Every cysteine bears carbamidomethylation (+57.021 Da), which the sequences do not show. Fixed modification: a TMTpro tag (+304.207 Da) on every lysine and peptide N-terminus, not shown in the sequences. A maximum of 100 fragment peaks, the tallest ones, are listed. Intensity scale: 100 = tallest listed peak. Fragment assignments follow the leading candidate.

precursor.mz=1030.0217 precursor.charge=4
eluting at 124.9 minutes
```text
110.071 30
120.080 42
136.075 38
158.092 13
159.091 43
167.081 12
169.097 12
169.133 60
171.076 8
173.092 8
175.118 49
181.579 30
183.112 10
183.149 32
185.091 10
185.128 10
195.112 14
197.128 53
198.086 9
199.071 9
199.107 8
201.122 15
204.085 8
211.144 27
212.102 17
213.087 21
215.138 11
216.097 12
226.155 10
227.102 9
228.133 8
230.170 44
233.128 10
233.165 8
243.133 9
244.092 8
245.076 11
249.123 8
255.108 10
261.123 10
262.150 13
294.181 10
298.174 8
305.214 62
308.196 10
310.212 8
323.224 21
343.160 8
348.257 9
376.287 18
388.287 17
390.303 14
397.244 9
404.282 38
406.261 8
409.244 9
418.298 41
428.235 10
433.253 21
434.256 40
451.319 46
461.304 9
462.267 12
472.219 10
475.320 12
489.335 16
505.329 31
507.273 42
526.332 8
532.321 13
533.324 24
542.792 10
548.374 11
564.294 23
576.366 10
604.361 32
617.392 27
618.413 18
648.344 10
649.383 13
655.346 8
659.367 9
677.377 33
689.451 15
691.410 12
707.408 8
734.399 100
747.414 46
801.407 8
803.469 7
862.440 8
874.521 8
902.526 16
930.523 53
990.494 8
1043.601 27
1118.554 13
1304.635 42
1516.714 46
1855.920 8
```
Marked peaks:
175.118: y_1 +R
462.267: y_4 +SSL
648.344: y_5 +W
747.414: y_6 +V
862.440: y_7 +D
990.494: y_8 +Q
1118.554: y_10 +GA
1304.635: y_11 +W
1516.714: y_13 +PD
507.273: b_2 +SN(deam)
564.294: b_3 +G
677.377: b_4 +L
734.399: b_5 +G
930.523: b_7 +PV
1043.601: b_8 +L
158.092: y_1-NH3
659.367: b_4-H2O
649.383: a_4
902.526: a_7
228.133: int GLG
308.196: int PPI
310.212: int PVL
343.160: int QDV
397.244: int PVLS
409.244: int PPIT
136.075: immonium Y
159.091: immonium W
305.214: intact tag
Best candidate: SN(deam)GLGPVLSGNTAYPVISCPPITPDWGAQDVWSSLR
How sure: 90%
Modifications: deamidation on N2
Elemental formula: C178[13C]7H283N45[15N]2O57S
Theoretical neutral mass: 4116.0587 Da
Mass error: -0.2 ppm
Bonds covered: 15 of 35
Protein: Bifunctional phosphoribosylaminoimidazole carboxylase/phosphoribosylaminoimidazole succinocarboxamide synthetase (Paics, Q9DCL9)
Organism: Mus musculus
Order not fixed by the main ion series: S1-N2, P6-V7, S9-T23, P24-D25, G27-A28, S33-L35

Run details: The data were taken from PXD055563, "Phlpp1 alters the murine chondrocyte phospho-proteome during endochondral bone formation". Taxonomy: Mus musculus. Conditions of this sample: material: chondrocytes; extract: total protein (unenriched); fraction: 09. Proteins were proteolysed with trypsin. Instrument used: Orbitrap Fusion Lumos.